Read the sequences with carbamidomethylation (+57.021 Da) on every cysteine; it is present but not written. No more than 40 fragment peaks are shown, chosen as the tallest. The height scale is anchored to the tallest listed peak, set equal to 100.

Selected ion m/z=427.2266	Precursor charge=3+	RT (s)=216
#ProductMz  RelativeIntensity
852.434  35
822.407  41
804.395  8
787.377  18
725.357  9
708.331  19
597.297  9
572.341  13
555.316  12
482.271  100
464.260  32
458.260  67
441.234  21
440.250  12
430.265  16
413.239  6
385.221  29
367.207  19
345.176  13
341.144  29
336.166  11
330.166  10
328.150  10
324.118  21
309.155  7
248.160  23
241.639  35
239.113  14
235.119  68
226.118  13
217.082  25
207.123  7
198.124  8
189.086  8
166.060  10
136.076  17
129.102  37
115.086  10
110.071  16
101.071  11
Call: KSELPQDPHTK
ID confidence: 99%
Mods: none
Molecular formula: C55H90N16O19
Precursor error: +0.9 ppm
Explained intensity: 84%
Bonds covered: 7 of 10
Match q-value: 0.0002
Measured neutral mass: 1278.658 Da
Order not fixed by the main ion series: K1-E3, T10-K11
Assignments:
101.071: Imm-Q
110.071: Imm-H
129.102: y1-H2O
189.086: internal-SE-CO
198.124: b2-H2O
207.123: internal-PH-CO
217.082: internal-SE
226.118: internal-PQ
235.119: internal-PH
239.113: internal-HT
241.639: y4++
248.160: y2
328.150: b3-NH3
330.166: internal-SEL
336.166: internal-PHT
341.144: internal-PQD
345.176: b3
367.207: y3-H2O
385.221: y3
430.265: a4
440.250: b4-H2O
441.234: b4-NH3
458.260: b4
464.260: y4-H2O
482.271: y4
555.316: b5
597.297: y5
708.331: y6-NH3
725.357: y6
804.395: y7-H2O
822.407: y7

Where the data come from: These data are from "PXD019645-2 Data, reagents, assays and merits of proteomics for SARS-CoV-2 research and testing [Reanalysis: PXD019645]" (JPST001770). The peptides come from proteins digested with trypsin. The mass spectrometer was Orbitrap Fusion Lumos.